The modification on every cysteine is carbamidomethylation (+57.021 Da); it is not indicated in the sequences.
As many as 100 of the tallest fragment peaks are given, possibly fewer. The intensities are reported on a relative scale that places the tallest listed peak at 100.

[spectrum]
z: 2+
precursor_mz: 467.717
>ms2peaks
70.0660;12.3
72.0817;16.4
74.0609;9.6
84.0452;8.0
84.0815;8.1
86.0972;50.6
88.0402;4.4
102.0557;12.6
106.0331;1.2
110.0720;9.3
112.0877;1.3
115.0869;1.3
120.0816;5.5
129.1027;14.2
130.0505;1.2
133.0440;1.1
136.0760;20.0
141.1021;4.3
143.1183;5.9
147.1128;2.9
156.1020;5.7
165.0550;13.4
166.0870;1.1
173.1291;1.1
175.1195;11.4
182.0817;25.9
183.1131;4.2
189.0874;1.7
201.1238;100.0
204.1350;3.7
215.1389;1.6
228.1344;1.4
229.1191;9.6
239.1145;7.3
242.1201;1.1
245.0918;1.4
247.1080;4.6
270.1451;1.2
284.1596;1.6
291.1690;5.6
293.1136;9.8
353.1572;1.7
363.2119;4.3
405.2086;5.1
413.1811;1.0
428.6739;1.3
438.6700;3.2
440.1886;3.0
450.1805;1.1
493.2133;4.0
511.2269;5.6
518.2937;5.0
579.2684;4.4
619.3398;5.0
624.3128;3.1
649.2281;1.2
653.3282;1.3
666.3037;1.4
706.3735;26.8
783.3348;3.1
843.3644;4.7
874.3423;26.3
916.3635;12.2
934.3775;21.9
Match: THNSALEY
Posterior probability: 85%
Other candidates: none
Mods: none; Elemental formula: C40H59N11O15; Explained intensity: 31%; Taxon: Mus musculus; Precursor neutral mass: 933.419 Da; Specificity: one end was not made by the enzyme; Residues the ladder does not order: T1-H2
Peak annotations: 182.0817 = y1 +Y; 239.1145 = b2 +TH; 353.1572 = b3 +N; 440.1886 = b4 +S; 511.2269 = b5 +A; 624.3128 = b6 +L; 293.1136 = y2-18; 493.2133 = b5-18; 74.0609 = a1; 84.0452 = Imm-E-18; 86.0972 = Imm-L/I; 102.0557 = Imm-E; 110.0720 = Imm-H; 136.0760 = Imm-Y

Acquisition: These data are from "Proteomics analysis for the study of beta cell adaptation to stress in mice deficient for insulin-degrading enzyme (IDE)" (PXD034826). Organism of origin: Mus musculus. Recorded for this sample: strain: NOD; material: pancreatic islets. Digestion: trypsin. Mass spectrometer used: timsTOF. Fragment m/z values are singly charged equivalents where a charge could be assigned, and as recorded otherwise.